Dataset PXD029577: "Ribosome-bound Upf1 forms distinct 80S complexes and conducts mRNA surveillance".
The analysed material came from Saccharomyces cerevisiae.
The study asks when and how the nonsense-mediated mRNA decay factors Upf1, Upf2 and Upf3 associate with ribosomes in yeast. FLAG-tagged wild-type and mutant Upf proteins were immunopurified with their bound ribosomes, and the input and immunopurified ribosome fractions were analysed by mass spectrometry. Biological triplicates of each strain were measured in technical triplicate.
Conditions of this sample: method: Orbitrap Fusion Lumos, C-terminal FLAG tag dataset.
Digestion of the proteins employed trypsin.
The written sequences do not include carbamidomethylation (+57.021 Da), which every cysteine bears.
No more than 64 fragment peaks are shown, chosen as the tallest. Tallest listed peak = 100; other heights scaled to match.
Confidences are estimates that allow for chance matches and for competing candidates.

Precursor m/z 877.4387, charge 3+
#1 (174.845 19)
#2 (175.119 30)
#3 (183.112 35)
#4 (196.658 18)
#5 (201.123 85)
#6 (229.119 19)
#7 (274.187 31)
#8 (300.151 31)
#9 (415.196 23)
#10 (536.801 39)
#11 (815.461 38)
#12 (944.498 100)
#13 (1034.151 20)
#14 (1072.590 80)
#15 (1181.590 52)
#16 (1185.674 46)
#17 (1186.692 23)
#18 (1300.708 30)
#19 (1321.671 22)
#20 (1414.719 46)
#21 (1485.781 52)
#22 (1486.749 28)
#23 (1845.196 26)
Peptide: EVESDKSEQIANDIKENQWLVR
Conf.: 90%
Monoisotopic mass: 2629.2984 Da; Precursor mass error: -1.6 ppm; Share of listed intensity explained: 62%; Bonds covered: 9 of 21; Source protein: N-terminal acetyltransferase A complex subunit NAT1 (NAT1, P12945); Taxon: Saccharomyces cerevisiae; Order taken from the database: E1-V2, E3-I10, A11-N12, N17-L20
Peak labels: 944.498 y7, 201.123 a2, 1072.590 y8, 1485.781 y12, 1185.674 y9, 536.801 y8^2, 815.461 y6, 274.187 y2, 1300.708 y10, 175.119 y1, 229.119 b2